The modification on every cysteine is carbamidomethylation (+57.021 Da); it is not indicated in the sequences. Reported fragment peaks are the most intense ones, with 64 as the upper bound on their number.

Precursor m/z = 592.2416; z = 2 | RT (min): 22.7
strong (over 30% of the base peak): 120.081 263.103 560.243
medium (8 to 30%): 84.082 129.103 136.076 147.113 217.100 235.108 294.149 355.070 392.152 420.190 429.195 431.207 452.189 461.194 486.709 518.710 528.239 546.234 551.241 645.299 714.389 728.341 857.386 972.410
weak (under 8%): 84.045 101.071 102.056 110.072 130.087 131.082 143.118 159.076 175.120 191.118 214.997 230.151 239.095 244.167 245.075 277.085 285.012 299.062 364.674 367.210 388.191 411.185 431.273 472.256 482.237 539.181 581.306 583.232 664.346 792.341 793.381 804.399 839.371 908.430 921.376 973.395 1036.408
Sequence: FDEM[Oxidation]VDHM[Oxidation]K
Confidence in the match: near certain, 99%
Molecular formula: C49H74N12O18S2 | Precursor error: +0.1 ppm | Protein match: 14-3-3-like protein (1433:1, D7FN58) | Protein's organism: Ectocarpus siliculosus | Observed mass: 1182.469 Da | Stretches of unproven order: none
Peak identities:
- 84.05: imm E-H2O
- 84.08: imm K-NH3
- 102.06: imm E
- 110.07: imm H
- 120.08: imm F
- 129.10: y1-H2O
- 130.09: y1-NH3
- 147.11: y1
- 230.15: y2-CH4SO
- 235.11: a2
- 245.08: DE internal
- 263.10: b2
- 277.09: EM[Oxidation] internal
- 294.15: y2
- 367.21: y3-CH4SO
- 392.15: b3
- 429.20: y7-CH4SO++
- 431.21: y3
- 452.19: y7-H2O++
- 461.19: y7++
- 482.24: y4-CH4SO
- 486.71: y8-CH4SO++
- 518.71: y8++
- 539.18: b4
- 546.23: y4
- 560.24: precursor-CH4SO++
- 581.31: y5-CH4SO
- 583.23: precursor-H2O++
- 645.30: y5
- 728.34: y6-CH4SO
- 792.34: y6
- 857.39: y7-CH4SO
- 921.38: y7
- 972.41: y8-CH4SO
- 1036.41: y8

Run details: The sample is from Ectocarpus siliculosus. Experimental condition: strain: Ec32; material: histones from isolated nuclei; extract: acid-extracted histones, SDS-PAGE gel band, protease digest. Digestion enzyme: trypsin. The instrument was Q Exactive HF-X, and the fragmentation method was HCD.